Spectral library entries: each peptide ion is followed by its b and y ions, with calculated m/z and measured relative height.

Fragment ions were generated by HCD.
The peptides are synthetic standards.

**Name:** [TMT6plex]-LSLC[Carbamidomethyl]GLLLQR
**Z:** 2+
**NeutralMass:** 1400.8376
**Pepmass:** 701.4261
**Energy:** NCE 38
        mz       Int.        Ion
   175.119        100         y1
   303.178         12         y2
   343.254         71         b1
   416.262         10         y3
   430.286         34         b2
   529.346          7         y4
   543.370         15         b3
   642.430          3         y5
   699.451         12         y6
   703.401         10         b4
   760.422         31         b5
   859.482         14         y7
   873.507         40         b6
   972.566         10         y8
   986.591         29         b7
  1059.598         36         y9
  1099.675         10         b8
  1227.733          7         b9

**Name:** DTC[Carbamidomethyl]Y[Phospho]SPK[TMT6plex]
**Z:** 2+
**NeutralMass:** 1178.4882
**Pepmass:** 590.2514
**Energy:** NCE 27
        mz       Int.        Ion
   217.082         11         b2
   376.276         24         y1
   377.113          9         b3
   473.328        100         y2
   482.214         65       y5²⁺
   532.738          7       y6²⁺
   560.361         57         y3
   620.142         10         b4
   707.174          8         b5
   803.390         34         y4

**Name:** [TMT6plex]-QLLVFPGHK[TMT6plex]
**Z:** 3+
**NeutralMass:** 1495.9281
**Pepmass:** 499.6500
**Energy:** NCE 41
        mz       Int.        Ion
   120.081         52      imm F
   257.171         39       y2²⁺
   285.682         20       y3²⁺
   334.208         16       y4²⁺
   358.229         39         b1
   376.276         53         y1
   407.742          1       y5²⁺
   471.313         80         b2
   513.335         19         y2
   570.356         29         y3
   584.397        100         b3
   667.409         34         y4
   683.465         46         b4
   814.477          3         y5
   830.534          6         b5

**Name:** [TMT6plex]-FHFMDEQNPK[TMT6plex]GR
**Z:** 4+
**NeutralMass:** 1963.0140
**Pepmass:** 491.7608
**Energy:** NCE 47
        mz       Int.        Ion
   175.119         14         y1
   232.140          7         y2
   257.652         16       b2²⁺
   331.187          7       b3²⁺
   343.729         14       y4²⁺
   377.239        100         b1
   400.751          5       y5²⁺
   454.220          8       b5²⁺
   464.780          6       y6²⁺
   514.298         79         b2
   518.742          1       b6²⁺
   529.301         13       y7²⁺
   578.301          2      b10³⁺
   586.815          9       y8²⁺
   652.335          7       y9²⁺
   661.366          5         b3
   686.451          5         y4
   800.494          2         y5
   907.433          1         b5

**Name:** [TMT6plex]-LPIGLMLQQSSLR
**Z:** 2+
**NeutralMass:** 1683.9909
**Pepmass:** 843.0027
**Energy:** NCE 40
        mz       Int.        Ion
   175.119         34         y1
   288.203         18         y2
   343.254        100         b1
   375.235          5         y3
   416.238          1       y7²⁺
   440.307         11         b2
   462.267          9         y4
   553.391          7         b3
   590.326          7         y5
   610.413         13         b4
   718.384          8         y6
   723.497         19         b5
   831.468         12         y7
   854.537         17         b6
   962.509         12         y8
   967.621          6         b7
  1075.593          5         y9
  1095.680          2         b8
  1132.614         22        y10
  1245.698          7        y11
  1342.751         62        y12

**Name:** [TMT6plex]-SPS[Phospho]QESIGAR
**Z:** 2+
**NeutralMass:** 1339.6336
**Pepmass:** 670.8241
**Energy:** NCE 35
        mz       Int.        Ion
   175.119         36         y1
   246.156          4         y2
   303.178         14         y3
   317.202        100         b1
   414.255          2         b2
   416.262          9         y4
   503.294         33         y5
   512.727          1       y9²⁺
   632.336          8         y6
   760.395         16         y7
   838.355          3         b5
  1024.446          3         y9
  1095.492          1         b8
  1166.529          1         b9

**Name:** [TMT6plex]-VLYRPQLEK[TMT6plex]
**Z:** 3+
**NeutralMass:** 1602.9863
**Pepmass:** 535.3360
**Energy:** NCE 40
        mz       Int.        Ion
   329.239         70         b1
   376.276         60         y1
   381.247         24       b4²⁺
   422.260         16       y5²⁺
   429.774          3       b5²⁺
   442.323        100         b2
   493.803          7       b6²⁺
   500.311          4       y6²⁺
   505.318         71         y2
   550.345          3       b7²⁺
   581.843         13       y7²⁺
   605.386         46         b3
   614.866         17       b8²⁺
   618.402         67         y3
   638.385         46       y8²⁺
   746.461         20         y4
   761.487          3         b4
   843.514         90         y5
   858.540          4         b5
   986.598          2         b6
  1099.682          2         b7
  1162.678          1         y7
  1228.725          3         b8

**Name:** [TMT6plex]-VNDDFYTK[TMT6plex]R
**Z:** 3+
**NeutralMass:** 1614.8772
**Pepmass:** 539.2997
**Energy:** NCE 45
        mz       Int.        Ion
   175.119         56         y1
   266.692          5       y2²⁺
   317.216          3       y3²⁺
   329.239         28         b1
   398.748          4       y4²⁺
   443.282         21         b2
   472.282         33       y5²⁺
   529.795         11       y6²⁺
   532.377          2         y2
   558.308         47         b3
   587.309          2       y7²⁺
   633.424          3         y3
   644.330          4       y8²⁺
   673.335        100         b4
   796.488          3         y4
   820.404         15         b5
   943.556          4         y5
   983.467          5         b6
  1058.583          2         y6
  1084.515          1         b7
  1173.610          2         y7
  1287.653          6         y8

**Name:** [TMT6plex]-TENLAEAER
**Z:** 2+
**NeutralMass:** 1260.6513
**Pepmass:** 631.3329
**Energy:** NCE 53
        mz       Int.        Ion
   175.119         82         y1
   304.162          6         y2
   331.218         19         b1
   375.199         22         y3
   460.260         46         b2
   466.228          1       y8²⁺
   504.241          3         y4
   574.303        100         b3
   575.278          6         y5
   687.387         31         b4
   688.362          3         y6
   758.425         11         b5
   802.405          3         y7
   887.467          4         b6
   931.448          1         y8

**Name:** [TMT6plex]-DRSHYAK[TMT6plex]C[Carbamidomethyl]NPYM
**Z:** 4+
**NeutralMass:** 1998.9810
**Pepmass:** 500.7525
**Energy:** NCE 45
        mz       Int.        Ion
   150.058         29         y1
   242.468          5       b4³⁺
   251.153         14       b2²⁺
   294.669          7       b3²⁺
   296.822          7       b5³⁺
   313.122          7         y2
   320.501          6       b6³⁺
   345.197         18         b1
   363.198         91       b4²⁺
   410.174          2         y3
   439.587         51       b7³⁺
   444.730         29       b5²⁺
   480.248         14       b6²⁺
   492.931         17       b8³⁺
   501.298          5         b2
   530.945        100       b9³⁺
   563.296          2      b10³⁺
   588.330          3         b3
   725.389          4         b4
   795.914          1       b9²⁺
   888.453          1         b5
   959.490          3         b6

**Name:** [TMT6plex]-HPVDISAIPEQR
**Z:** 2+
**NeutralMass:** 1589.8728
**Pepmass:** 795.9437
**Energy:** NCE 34
        mz       Int.        Ion
   175.119         16         y1
   303.178         25         y2
   367.229        100         b1
   529.273         15         y4
   642.357          3         y5
   678.377         22         b4
   713.394          5         y6
   791.461          4         b5
   800.426          7         y7
   878.493          4         b6
   913.510         35         y8
   949.530          8         b7
  1028.537          6         y9
  1062.615         12         b8
  1127.605          4        y10
  1224.658         72        y11
  1288.710          4        b10

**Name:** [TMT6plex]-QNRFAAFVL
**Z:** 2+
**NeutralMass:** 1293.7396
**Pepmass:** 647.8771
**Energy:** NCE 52
        mz       Int.        Ion
   132.102         14         y1
   231.170         17         y2
   358.229        100         b1
   388.224         28       b4²⁺
   423.743         36       b5²⁺
   459.261          9       b6²⁺
   472.272         43         b2
   628.373         12         b3
   775.441          8         b4
   846.478         11         b5
   917.515          5         b6

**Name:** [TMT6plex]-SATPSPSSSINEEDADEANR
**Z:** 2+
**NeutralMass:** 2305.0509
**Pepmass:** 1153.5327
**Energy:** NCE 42
        mz       Int.        Ion
   175.119         32         y1
   289.162          7         y2
   317.202         69         b1
   360.199         32         y3
   388.239        100         b2
   489.242         62         y4
   489.287         36         b3
   604.269          7         y5
   673.372         21         b5
   675.306         58         y6
   790.333         10         y7
   857.457          4         b7
   919.375          7         y8
   944.489          2         b8
  1031.521          4         b9
  1048.418          4         y9
  1162.461          4        y10
  1275.545          2        y11
  1362.577          2        y12
  1449.609          1        y13
  1633.694          4        y15
  1817.778          2        y17